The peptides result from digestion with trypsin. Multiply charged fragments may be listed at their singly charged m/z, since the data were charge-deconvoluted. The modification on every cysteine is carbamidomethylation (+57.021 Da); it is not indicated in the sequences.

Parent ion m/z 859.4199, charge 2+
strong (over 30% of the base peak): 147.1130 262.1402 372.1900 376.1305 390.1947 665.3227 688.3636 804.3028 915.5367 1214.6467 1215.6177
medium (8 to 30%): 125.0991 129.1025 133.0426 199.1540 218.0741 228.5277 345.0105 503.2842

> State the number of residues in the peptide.
The peptide has 15 residues.

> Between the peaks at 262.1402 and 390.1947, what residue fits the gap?
The match is glutamine (Q): gap 128.0545, residue mass 128.0586.

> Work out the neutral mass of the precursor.
Neutral mass: 1716.825 Da; formula: (m/z − 1.00728) × 2.

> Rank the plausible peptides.
1. CSQAGHYLLANIQDK | confident, 99%

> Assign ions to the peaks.
129.10: y(1)-H2O
133.04: a(1)
147.11: y(1)
262.14: y(2)
372.19: y(3)-H2O
376.13: b(3)
390.19: y(3)
503.28: y(4)
688.36: y(6)
804.30: b(7)
1214.65: y(10)

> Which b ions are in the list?
b3 and b7.

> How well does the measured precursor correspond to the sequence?
Computed m/z 859.4200, giving -0.1 ppm error.

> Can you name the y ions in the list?
y1, y2, y3, y4, y6 and y10.